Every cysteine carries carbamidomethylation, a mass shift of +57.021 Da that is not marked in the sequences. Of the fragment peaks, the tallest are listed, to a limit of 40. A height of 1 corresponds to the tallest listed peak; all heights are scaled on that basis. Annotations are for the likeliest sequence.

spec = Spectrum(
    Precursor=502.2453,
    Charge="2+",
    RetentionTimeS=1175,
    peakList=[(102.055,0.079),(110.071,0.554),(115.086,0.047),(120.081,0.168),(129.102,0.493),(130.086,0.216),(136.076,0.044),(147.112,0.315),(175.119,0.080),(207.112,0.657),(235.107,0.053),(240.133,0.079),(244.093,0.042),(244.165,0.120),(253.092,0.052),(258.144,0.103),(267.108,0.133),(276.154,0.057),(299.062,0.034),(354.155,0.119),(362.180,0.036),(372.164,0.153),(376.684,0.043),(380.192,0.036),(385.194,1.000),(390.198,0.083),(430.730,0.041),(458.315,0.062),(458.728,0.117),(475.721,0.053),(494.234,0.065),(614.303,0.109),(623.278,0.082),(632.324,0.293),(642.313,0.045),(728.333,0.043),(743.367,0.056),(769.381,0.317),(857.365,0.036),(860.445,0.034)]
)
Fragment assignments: {"y1 +K": 147.112, "y2 +E": 276.154, "y3 +N": 390.198, "y5 +EL": 632.324, "y6 +H": 769.381, "y6^2+": 385.194, "y7^2+ +F": 458.728, "b2 +SF": 235.107, "b3 +H": 372.164, "b6 +ELN": 728.333, "y1-H2O": 129.102, "y1-NH3": 130.086, "y2-H2O": 258.144, "y6-NH3^2+": 376.684, "b3-H2O": 354.155, "a2": 207.112, "internal NE": 244.093, "internal HE": 267.108, "internal HEL-H2O": 362.180, "internal HEL": 380.192, "internal HELN": 494.234, "imm. E": 102.055, "imm. H": 110.071, "imm. F": 120.081}
Peptide: SFHELNEK
Probability correct: 99%
Modified residues: none; Elemental formula: C44H66N12O15; Calculated monoisotopic mass: 1002.4771 Da; Precursor error: -1.0 ppm; Taxon: Marchantia polymorpha; Measured neutral mass: 1002.476 Da

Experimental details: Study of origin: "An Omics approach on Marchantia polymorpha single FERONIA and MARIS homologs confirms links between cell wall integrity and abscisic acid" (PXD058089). Material from Marchantia polymorpha was analysed. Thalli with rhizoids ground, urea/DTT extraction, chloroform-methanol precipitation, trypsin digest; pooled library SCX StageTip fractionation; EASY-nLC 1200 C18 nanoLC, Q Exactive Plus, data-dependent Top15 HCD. Sample conditions: run type: fraction series; material: thallus with rhizoids; pooled conditions: Tak-1, Tak-2, Mpfer-1, Mpmri-1; extract: strong cation exchange fractionation; fraction: SCX fraction 8. The sample was digested using trypsin. Precursors were fragmented using HCD; instrument: Q Exactive Plus.